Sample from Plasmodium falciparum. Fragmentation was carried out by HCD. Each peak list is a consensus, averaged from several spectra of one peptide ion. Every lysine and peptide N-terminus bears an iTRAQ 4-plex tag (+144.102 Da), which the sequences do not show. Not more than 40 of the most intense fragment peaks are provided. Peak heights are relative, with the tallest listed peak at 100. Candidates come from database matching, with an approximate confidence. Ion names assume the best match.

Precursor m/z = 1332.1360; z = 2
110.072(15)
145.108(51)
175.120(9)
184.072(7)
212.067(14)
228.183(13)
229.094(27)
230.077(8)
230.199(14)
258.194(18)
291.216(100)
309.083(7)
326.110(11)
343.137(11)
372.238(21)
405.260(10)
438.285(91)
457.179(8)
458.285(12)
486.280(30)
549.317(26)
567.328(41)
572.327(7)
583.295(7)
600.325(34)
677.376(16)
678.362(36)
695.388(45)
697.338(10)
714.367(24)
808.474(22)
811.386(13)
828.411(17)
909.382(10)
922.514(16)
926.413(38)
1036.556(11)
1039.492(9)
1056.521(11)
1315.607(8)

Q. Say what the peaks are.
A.
ion	m/z
y(1) +K	291.216
y(2) +F	438.285
y(3) +E	567.328
y(4) +Q	695.388
y(5) +I	808.474
y(6) +N	922.514
y(7) +N	1036.556
b(1) +I	258.194
b(2) +N	372.238
b(3) +N	486.280
b(4) +N	600.325
b(5) +N	714.367
b(6) +N	828.411
b(8) +DI	1056.521
y(3)-H2O	549.317
y(4)-H2O	677.376
y(4)-NH3	678.362
b(4)-NH3	583.295
b(5)-NH3	697.338
b(6)-NH3	811.386
b(7)-NH3	926.413
b(8)-NH3	1039.492
a(1)	230.199
a(3)	458.285
a(4)	572.327
internal-NN	229.094
internal-ND	230.077
internal-NNN	343.137
internal-NNNN	457.179
tag ion	145.108

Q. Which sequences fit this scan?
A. INNNNNDINDNNNNNIQEFK (confidence 0.99)

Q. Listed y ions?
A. y1, y2, y3, y4, y5, y6 and y7.

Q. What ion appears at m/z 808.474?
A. m/z 808.474 is y(5): the last 5 residues (IQEFK), charge 1+.

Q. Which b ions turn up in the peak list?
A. b1, b2, b3, b4, b5, b6 and b8.